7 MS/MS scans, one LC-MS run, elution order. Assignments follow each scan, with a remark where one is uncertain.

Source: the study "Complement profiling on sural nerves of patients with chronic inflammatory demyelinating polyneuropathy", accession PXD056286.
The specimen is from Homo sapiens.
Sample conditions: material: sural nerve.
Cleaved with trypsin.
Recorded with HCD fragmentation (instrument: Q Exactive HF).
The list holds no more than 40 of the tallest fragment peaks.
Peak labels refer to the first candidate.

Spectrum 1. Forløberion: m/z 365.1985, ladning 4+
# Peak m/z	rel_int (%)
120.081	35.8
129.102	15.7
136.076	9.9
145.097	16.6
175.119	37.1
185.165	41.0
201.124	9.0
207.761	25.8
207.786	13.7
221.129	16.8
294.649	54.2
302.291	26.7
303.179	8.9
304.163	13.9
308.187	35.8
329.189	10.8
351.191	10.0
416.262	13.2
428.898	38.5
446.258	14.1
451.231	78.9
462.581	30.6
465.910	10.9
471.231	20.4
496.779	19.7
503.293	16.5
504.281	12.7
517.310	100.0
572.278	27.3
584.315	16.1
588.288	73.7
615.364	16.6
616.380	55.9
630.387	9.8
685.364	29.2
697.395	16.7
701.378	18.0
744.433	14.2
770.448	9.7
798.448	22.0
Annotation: {"immonium F": 120.081, "a2": 145.097, "y1": 175.119, "y4++": 294.649, "y2": 304.163, "y5++": 351.191, "y10+++": 428.898, "y3": 451.231, "y11+++": 462.581, "internal ARNE": 471.231, "y4": 588.288, "y5": 701.378}
Interpretation: ATARNELLHFER picked at isotope +1 (confidence 0.99)
Modifications: none | Backbone bonds with an ion: 7 of 11

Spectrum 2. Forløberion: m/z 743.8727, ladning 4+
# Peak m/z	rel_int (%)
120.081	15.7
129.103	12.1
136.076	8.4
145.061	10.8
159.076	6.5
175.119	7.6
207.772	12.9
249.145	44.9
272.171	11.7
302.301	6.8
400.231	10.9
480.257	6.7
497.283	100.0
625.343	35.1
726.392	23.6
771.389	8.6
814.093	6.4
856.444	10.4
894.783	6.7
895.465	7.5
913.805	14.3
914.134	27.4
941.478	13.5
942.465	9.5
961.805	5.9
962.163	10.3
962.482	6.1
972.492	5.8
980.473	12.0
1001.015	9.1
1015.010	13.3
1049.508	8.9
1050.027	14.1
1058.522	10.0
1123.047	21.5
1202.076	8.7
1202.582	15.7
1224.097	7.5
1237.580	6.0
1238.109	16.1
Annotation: {"immonium F": 120.081, "b2": 145.061, "internal TG": 159.076, "y1": 175.119, "y5++": 249.145, "y4": 400.231, "y5-NH3": 480.257, "y5": 497.283, "y7": 625.343, "y8": 726.392, "b15++": 771.389, "y25+++": 856.444, "y26+++": 894.783, "y27+++": 913.805, "y27+++ M+1": 914.134, "b19++": 941.478, "y10": 942.465, "y29+++": 961.805, "b20++": 1015.010, "b21-H2O++": 1049.508, "b21-NH3++": 1050.027, "b21++": 1058.522, "b22++": 1123.047, "b24++": 1202.076, "b24++ M+1": 1202.582}
Interpretation: SGSGDQEEGGLRVRLPSVGFSETGAPGPAR picked at isotope +2 (confidence 0.99)
Modifications: none | Backbone bonds with an ion: 15 of 29

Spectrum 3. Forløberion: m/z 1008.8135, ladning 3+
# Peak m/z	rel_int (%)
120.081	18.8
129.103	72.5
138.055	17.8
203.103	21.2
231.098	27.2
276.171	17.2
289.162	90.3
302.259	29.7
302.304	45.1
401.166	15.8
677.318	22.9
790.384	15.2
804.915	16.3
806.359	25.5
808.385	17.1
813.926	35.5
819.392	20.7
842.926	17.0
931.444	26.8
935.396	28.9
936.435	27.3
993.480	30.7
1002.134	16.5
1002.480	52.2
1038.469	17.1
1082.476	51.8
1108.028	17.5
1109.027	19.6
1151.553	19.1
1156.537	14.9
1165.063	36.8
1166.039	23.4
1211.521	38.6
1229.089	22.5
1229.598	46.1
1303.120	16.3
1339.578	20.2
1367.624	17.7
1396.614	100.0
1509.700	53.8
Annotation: {"immonium F": 120.081, "a2": 203.103, "b2": 231.098, "internal FK": 276.171, "y2": 289.162, "b4-H2O": 401.166, "y6": 677.318, "b7-H2O": 790.384, "b14-H2O++": 804.915, "y7": 806.359, "b7": 808.385, "b14++": 813.926, "y14++": 819.392, "y8": 935.396, "y16++": 936.435, "p-H2O+++": 1002.134, "p-NH3+++": 1002.480, "b9": 1038.469, "y9": 1082.476, "y19++": 1108.028, "b19++": 1109.027, "b10": 1151.553, "y20-NH3++": 1156.537, "y20++": 1165.063, "y10": 1211.521, "y21++": 1229.089, "y21++ M+1": 1229.598, "y11": 1339.578, "b24++": 1367.624, "y12": 1396.614, "y13": 1509.700}
Interpretation: TESTFKNTEISFKLGQEFEETTADNR picked at isotope +2 (confidence 0.99)
Modifications: none | Backbone bonds with an ion: 16 of 25

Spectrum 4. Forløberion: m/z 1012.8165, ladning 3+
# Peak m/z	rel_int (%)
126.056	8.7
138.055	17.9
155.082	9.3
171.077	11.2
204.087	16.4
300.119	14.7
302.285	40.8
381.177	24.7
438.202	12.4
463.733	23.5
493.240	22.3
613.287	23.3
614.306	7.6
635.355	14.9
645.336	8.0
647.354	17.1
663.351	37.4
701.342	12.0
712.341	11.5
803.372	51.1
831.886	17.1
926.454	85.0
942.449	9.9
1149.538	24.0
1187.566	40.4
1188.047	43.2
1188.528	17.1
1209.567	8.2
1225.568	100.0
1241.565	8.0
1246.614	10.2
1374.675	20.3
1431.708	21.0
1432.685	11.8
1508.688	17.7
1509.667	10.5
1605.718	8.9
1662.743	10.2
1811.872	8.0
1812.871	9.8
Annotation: {"internal GP": 155.082, "internal P(+15.99)G": 171.077, "internal GEP(+15.99)": 300.119, "internal PPGE": 381.177, "y10++": 463.733, "internal P(+15.99)GPPGA": 493.240, "y13++": 613.287, "y6": 614.306, "a8": 635.355, "b8-H2O": 645.336, "b8": 663.351, "y7": 701.342, "y17++": 803.372, "y18++": 831.886, "y10": 926.454, "y25++": 1187.566, "y13": 1225.568, "b14": 1246.614, "b15": 1374.675, "b16": 1431.708, "y16": 1508.688, "y17": 1605.718, "y18": 1662.743, "b20": 1811.872, "b20 M+1": 1812.871}
Interpretation: GLP(+15.99)GPPGAPGPQGFQGPPGEP(+15.99)GEPGASGPMGPR (confidence 0.20); or GLPGPP(+15.99)GAPGPQGFQGPPGEP(+15.99)GEPGASGPMGPR (confidence 0.20)

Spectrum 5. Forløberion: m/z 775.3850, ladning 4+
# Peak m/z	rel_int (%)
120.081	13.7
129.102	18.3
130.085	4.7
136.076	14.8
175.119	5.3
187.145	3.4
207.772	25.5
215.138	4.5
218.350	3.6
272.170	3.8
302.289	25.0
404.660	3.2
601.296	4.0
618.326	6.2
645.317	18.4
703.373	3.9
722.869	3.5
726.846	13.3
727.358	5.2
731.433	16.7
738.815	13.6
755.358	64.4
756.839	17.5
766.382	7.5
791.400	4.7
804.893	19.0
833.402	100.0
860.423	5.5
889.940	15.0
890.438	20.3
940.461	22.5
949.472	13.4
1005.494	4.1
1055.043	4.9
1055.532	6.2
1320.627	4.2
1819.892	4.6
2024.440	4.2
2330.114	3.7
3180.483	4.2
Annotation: {"immonium F": 120.081, "immonium Y": 136.076, "y1": 175.119, "internal TL-CO": 187.145, "internal TL": 215.138, "b5-NH3": 601.296, "b5": 618.326, "y11++": 645.317, "y12++": 726.846, "y13++": 755.358, "y14++": 804.893, "y15++": 833.402, "y16++": 889.940, "y16++ M+1": 890.438, "y17++": 940.461, "b11": 1320.627}
Interpretation: KDFNLLEQ(+0.98)TETLGVGYGC(+57.02)PEDSLISRR (confidence 0.70); or KDFNLLEQTETLGVGYGC(+57.02)PEDSLISRR picked at isotope +1 (confidence 0.15)

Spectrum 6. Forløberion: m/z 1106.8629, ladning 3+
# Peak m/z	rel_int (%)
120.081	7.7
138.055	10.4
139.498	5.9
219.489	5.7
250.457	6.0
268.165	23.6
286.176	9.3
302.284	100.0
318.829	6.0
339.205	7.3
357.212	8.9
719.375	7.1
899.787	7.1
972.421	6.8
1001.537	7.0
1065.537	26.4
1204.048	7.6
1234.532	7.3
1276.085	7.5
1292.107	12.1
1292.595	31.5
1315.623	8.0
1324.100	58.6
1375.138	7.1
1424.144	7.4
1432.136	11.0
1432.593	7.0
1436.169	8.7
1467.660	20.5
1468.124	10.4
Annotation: {"immonium F": 120.081, "b3-H2O": 268.165, "b3": 286.176, "internal SVVA": 357.212, "y8-CH4SO": 1001.537, "y8": 1065.537, "y22-CH4SO++": 1292.107, "y22++": 1324.100}
Interpretation: VSVVANTPSGPVEAFDFDEYQPEM(+15.99)LEKFR picked at isotope +1 (confidence 0.45); or VSVVAN(+0.98)TPSGPVEAFDFDEYQPEM(+15.99)LEKFR (confidence 0.15)

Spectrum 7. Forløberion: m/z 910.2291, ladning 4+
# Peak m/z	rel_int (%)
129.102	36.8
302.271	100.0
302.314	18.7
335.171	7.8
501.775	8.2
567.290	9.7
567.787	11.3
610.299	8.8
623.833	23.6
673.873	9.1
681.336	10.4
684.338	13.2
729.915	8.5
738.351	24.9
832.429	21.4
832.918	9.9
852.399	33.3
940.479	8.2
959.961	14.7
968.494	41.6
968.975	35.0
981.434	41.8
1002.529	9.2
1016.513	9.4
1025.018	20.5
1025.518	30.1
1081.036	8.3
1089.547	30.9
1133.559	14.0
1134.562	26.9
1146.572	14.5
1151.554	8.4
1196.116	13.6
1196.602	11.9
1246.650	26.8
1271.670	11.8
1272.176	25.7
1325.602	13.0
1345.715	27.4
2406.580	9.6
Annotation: {"y1-H2O": 129.102, "y3": 335.171, "b9++": 501.775, "b10++": 567.290, "b10++ M+1": 567.787, "y5": 610.299, "b11++": 623.833, "y6": 681.336, "b13++": 729.915, "y7": 738.351, "y16++": 832.429, "y8": 852.399, "y18++": 940.479, "y19-H2O++": 959.961, "y19++": 968.975, "y9": 981.434, "b9": 1002.529, "y29+++": 1016.513, "y20++": 1025.518, "y21-H2O++": 1081.036, "b10": 1133.559, "b10 M+1": 1134.562, "y22++": 1146.572, "y11": 1151.554, "y23++": 1196.116, "b11": 1246.650, "b24++": 1272.176, "y13": 1325.602, "b12": 1345.715}
Interpretation: KVTFNGLNQMIVIELGTN(+0.98)PLKSSGIENGAFQGMK picked at isotope +1 (confidence 0.70); or KVTFNGLNQMIVIELGTNPLKSSGIENGAFQGMK picked at isotope +2 (confidence 0.15)